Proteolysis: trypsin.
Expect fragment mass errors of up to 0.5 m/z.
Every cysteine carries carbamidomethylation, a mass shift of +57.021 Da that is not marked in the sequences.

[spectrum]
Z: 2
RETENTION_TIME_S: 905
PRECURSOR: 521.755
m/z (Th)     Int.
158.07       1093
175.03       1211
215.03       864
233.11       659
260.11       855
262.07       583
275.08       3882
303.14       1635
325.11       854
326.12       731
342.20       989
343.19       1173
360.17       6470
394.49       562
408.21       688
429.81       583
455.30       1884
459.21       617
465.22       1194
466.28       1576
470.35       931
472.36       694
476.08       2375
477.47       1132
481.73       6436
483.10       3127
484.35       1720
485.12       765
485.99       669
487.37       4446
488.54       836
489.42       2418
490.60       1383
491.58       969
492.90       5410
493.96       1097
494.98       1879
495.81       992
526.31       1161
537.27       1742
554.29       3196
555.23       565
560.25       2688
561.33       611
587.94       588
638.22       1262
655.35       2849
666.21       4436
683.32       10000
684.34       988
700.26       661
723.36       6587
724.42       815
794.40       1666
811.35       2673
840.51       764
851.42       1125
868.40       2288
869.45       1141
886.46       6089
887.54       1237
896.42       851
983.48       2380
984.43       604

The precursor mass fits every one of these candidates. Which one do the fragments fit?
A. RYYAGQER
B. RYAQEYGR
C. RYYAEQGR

C, which is RYYAEQGR.

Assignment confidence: 0.99
Fragment annotation:
y1 +R: 175.03
y3 +QG: 360.17
y5 +AE: 560.25
y6 +Y: 723.36
y7 +Y: 886.46
b3 +RYY: 483.10
b4 +A: 554.29
b5 +E: 683.32
b6 +Q: 811.35
b7 +G: 868.40
y1-NH3: 158.07
y3-NH3: 343.19
y4-NH3: 472.36
b2-NH3: 303.14
b3-H2O: 465.22
b3-NH3: 466.28
b4-NH3: 537.27
b6-NH3: 794.40
b7-NH3: 851.42
a3: 455.30
a4: 526.31
a5: 655.35
y3-H2O or b5²⁺: 342.20
b4 M+1: 555.23
y5 M+1: 561.33
b5 M+1: 684.34
y6 M+1: 724.42
b7 M+1: 869.45
y7 M+1: 887.54